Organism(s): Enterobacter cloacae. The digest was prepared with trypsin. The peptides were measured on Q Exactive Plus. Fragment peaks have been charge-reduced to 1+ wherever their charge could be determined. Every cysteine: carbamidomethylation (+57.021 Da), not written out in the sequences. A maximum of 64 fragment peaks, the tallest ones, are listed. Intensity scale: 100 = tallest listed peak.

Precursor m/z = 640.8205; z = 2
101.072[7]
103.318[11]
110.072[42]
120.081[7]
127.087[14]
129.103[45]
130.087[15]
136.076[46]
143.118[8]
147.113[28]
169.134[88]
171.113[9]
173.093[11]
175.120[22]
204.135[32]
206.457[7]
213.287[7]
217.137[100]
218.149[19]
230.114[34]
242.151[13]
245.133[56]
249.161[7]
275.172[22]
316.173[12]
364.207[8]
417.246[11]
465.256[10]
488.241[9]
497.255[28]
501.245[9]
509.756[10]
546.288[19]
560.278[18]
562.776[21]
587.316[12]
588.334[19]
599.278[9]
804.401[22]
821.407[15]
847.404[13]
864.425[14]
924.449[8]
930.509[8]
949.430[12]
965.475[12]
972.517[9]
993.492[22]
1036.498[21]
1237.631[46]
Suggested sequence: LMATMK[Carbamyl]EASAGK, leaning, 80%
Observed mass: 1279.626 Da
What each peak is:
y(1)	147.113
y(2)	204.135
y(3)	275.172
y(8)	864.425
y(9)	965.475
b(2)	245.133
b(3)	316.173
y(1)-H2O	129.103
y(1)-NH3	130.087
y(8)-NH3	847.404
y(10)-H2O++	509.756
a(2)	217.137
int. ASA	230.114